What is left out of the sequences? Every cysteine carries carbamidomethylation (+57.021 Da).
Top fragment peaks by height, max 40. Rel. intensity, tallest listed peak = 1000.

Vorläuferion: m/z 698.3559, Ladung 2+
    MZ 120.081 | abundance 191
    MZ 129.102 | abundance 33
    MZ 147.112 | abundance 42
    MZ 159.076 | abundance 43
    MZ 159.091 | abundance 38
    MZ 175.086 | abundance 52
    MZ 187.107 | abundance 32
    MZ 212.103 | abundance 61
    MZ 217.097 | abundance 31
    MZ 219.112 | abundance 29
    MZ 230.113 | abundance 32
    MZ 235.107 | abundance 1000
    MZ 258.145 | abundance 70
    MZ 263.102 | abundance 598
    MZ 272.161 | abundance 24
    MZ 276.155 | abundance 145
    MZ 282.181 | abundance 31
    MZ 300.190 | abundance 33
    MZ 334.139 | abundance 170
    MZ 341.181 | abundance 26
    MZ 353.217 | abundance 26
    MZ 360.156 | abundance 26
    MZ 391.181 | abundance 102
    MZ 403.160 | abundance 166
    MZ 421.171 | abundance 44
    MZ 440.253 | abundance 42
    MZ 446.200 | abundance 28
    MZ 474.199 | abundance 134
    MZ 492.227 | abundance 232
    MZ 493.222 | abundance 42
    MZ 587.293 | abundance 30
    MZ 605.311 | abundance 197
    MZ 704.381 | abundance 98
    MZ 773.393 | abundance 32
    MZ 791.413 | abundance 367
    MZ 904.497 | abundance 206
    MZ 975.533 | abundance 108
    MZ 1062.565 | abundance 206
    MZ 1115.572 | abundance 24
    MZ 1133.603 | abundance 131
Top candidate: DFASAISVLTDEK (very strong)
PTMs: none
Calculated mass: 1394.6929 Da
Mass error: +3.1 ppm
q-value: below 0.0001
Precursor neutral mass: 1394.697 Da
Order taken from the database: D1-F2
Ions assigned:
mz,ion
235.107,a2
263.102,b2
791.413,y7
492.227,y4
1062.565,y10
904.497,y8
605.311,y5
120.081,F immonium
334.139,b3
403.160,b4-H2O
276.155,y2
474.199,b5-H2O
1133.603,y11
975.533,y9
391.181,y3
704.381,y6
258.145,y2-H2O
212.103,int ASA-H2O
421.171,b4
159.076,int AS
147.112,y1
300.190,int ISV
129.102,y1-H2O
187.107,int SV
230.113,int ASA
282.181,int ISV-H2O
219.112,int FA
272.161,int SAI

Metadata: Protein digestion was performed with trypsin. For these measurements the instrument was Q Exactive and fragmentation was done by HCD.